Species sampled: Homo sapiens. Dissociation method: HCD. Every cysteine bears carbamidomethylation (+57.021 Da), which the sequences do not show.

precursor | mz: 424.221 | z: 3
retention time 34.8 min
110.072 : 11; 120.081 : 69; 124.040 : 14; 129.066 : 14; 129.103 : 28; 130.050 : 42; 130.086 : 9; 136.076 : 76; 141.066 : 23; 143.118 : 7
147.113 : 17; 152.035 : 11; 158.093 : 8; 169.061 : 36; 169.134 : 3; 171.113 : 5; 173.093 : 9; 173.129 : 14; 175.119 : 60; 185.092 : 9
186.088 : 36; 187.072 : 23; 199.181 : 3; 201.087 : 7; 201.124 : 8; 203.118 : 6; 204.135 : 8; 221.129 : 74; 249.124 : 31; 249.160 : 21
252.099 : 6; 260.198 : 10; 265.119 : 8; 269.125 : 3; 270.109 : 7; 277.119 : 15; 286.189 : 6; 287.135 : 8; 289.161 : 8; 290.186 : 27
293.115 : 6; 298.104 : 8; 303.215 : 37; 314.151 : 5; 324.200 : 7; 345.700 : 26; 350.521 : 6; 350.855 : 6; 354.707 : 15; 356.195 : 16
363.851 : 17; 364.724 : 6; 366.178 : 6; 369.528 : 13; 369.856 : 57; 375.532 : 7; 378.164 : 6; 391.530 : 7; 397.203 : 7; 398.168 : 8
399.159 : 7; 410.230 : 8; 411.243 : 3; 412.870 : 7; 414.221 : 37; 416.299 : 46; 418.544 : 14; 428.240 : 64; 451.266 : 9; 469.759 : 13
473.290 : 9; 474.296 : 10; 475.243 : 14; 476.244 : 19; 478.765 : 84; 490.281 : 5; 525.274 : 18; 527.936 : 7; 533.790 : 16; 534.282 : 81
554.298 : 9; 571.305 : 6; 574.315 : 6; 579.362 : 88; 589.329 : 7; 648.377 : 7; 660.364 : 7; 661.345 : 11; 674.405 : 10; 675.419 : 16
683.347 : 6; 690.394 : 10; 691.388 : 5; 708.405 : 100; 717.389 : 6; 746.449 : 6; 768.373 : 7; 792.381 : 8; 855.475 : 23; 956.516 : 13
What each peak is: 120.08 imm. F | 129.07 b(2) | 136.08 imm. Y | 158.09 a(3) | 175.12 y(1) | 186.09 b(3) | 187.07 int GQ(deam) | 221.13 int TF-CO | 249.12 int TF | 265.12 int EY-CO | 277.12 int FE | 286.19 y(2)-NH3 | 290.19 y(4)++ | 293.12 int EY | 298.10 b(4)-NH3 | 303.22 y(2) | 345.70 y(5)-H2O++ | 354.71 y(5)++ | 378.16 int Q(deam)TF | 398.17 b(5)-H2O | 416.30 y(3) | 418.54 precursor-NH3+++ | 428.24 y(6)++ | 469.76 y(7)-H2O++ | 478.77 y(7)++ | 534.28 y(8)-H2O++ | 579.36 y(4) | 690.39 y(5)-H2O | 708.41 y(5) | 855.48 y(6) | 956.52 y(7)
ID: GAGQ(deam)TFEYLKR (prob. 95%) / GAGQTFEYLKR selected as M+1 (prob. 5%)
Deamidation and a 13C precursor both add about 1 Da.
Modifications: deamidation on Q4
Elemental formula: C57H87N15O18
Monoisotopic mass: 1269.6354 Da
Explained intensity: 58%
Protein: VIP36-like protein (LMAN2L, Q9H0V9)
Residues: 43-53
Neutral mass: 1269.641 Da